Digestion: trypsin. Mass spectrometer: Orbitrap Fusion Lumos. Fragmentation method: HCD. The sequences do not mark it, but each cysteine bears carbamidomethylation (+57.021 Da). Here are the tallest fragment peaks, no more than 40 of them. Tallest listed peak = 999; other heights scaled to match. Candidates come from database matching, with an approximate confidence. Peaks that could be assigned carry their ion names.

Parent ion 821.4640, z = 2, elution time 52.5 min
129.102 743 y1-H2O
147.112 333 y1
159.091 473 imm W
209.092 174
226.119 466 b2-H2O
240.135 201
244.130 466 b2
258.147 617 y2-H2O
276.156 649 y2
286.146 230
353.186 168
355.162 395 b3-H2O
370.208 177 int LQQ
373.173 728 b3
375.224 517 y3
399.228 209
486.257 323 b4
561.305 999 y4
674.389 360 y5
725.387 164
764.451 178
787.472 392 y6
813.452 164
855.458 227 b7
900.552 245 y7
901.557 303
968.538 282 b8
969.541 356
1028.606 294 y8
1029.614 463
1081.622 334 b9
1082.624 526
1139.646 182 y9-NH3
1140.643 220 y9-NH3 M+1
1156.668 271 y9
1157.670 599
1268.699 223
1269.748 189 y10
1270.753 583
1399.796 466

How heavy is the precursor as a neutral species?
Taking the proton mass 1.00728 off the m/z and then multiplying by 2 gives 1640.913 Da.

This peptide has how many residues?
13 residues in total.

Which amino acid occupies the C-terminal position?
Lysine [K].

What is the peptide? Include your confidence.
DKELQQILIWVEK, very high, 99%

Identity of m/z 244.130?
m/z 244.130 is due to b2, that is, the first 2 residues (DK), charge 1+.

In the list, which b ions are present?
b2, b3, b4, b7, b8 and b9.

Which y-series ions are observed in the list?
y1, y2, y3, y4, y5, y6, y7, y8, y9 and y10.